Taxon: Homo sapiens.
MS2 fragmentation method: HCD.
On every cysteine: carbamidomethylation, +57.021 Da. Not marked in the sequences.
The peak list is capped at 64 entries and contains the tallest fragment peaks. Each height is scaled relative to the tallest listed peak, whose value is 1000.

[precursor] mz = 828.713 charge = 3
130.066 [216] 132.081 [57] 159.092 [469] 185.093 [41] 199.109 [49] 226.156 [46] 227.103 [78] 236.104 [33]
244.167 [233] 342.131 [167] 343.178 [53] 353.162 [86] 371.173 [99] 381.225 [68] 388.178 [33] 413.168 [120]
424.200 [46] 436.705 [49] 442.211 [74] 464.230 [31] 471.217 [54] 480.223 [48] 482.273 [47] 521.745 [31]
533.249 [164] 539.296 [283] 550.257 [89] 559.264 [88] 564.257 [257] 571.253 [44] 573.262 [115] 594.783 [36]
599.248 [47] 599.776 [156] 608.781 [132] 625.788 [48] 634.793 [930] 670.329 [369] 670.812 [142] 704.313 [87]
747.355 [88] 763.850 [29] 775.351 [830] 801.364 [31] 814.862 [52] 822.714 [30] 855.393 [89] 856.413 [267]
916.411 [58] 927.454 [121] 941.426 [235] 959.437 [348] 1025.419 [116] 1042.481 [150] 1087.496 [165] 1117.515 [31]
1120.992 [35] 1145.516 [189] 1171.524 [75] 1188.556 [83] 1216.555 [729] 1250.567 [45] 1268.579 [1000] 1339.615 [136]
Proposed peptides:
  RGFGDGGGAPSWAPEDAWMGTHPK	near certain, 99%
PTMs: none
Calculated monoisotopic mass: 2483.1077 Da
Matched intensity: 85%
From protein: tRNA-splicing endonuclease subunit Sen15 (TSEN15, Q8WW01)
Precursor neutral mass: 2483.117 Da
Annotation: {"y11": 1268.58, "y11^2": 634.79, "b9": 775.35, "b13": 1216.56, "imm. W": 159.09, "b11": 959.44, "y5": 539.30, "y7": 856.41, "b12-H2O^2": 564.26, "b11-H2O": 941.43, "y2": 244.17, "b12": 1145.52, "int. PED": 342.13, "b5": 533.25, "b13-H2O^2": 599.78, "y9": 1042.48, "y12": 1339.62, "b13^2": 608.78, "y8": 927.45, "int. APED": 413.17, "b12^2": 573.26, "int. PSW": 371.17, "y15^2": 855.39, "a9": 747.36, "b8": 704.31, "int. PSW-H2O": 353.16, "a13": 1188.56, "int. PE": 227.10, "y10": 1171.52, "int. APSW": 442.21, "y3": 381.23, "b11-H2O^2": 471.22, "b17^2": 814.86, "b10^2": 436.71, "int. PE-CO": 199.11, "b11^2": 480.22, "y11-H2O^2": 625.79, "y4": 482.27, "int. PEDAW": 599.25, "y2-H2O": 226.16, "y11-H2O": 1250.57, "int. PS": 185.09, "b22^2": 1120.99, "b9^2": 388.18, "y9^2": 521.75, "y8^2": 464.23, "a12": 1117.52, "parent-H2O^3": 822.71}